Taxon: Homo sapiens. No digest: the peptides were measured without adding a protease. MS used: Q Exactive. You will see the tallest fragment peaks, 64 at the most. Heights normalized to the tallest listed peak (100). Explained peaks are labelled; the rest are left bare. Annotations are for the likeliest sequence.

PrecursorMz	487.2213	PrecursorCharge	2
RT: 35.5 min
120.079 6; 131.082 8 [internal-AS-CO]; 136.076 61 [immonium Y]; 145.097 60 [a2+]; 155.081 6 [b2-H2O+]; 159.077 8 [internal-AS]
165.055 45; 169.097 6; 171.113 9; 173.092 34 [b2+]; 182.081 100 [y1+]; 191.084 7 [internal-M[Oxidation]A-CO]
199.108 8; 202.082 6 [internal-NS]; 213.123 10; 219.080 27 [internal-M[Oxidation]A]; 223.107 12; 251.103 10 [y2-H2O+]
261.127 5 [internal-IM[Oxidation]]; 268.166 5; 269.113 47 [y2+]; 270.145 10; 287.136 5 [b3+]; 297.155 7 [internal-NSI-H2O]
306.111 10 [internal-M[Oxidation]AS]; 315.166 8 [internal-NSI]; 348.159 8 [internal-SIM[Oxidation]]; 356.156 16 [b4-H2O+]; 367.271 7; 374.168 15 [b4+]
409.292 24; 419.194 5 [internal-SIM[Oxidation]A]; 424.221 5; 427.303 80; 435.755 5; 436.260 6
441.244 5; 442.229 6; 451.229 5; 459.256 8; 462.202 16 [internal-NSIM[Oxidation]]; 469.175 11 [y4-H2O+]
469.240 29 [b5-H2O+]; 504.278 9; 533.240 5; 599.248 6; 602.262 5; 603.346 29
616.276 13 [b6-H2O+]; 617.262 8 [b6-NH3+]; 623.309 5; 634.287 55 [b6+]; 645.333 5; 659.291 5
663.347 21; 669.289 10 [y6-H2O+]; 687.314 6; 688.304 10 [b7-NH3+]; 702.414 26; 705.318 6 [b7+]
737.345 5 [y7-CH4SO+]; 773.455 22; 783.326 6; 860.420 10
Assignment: TANSIM[Oxidation]ASY
Chance of being right: 99%
Modified residues: oxidation on M6
Formula: C40H64N10O16S
Precursor mass error: +6.0 ppm
Share of listed intensity explained: 59%
Backbone bonds with an ion: 6 of 8
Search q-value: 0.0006
Source protein: Elongator complex protein 1 (ELP1, O95163)
Neutral mass: 972.428 Da
Order not fixed by the main ion series: T1-A2, I5-M6
Likely interfering peptide: TPAVVSERL (2+, m/z 486.28): 199.108 is b2+, 270.145 is b3+, 504.278 is y4+, 603.346 is y5+, 702.414 is y6+, 773.455 is y7+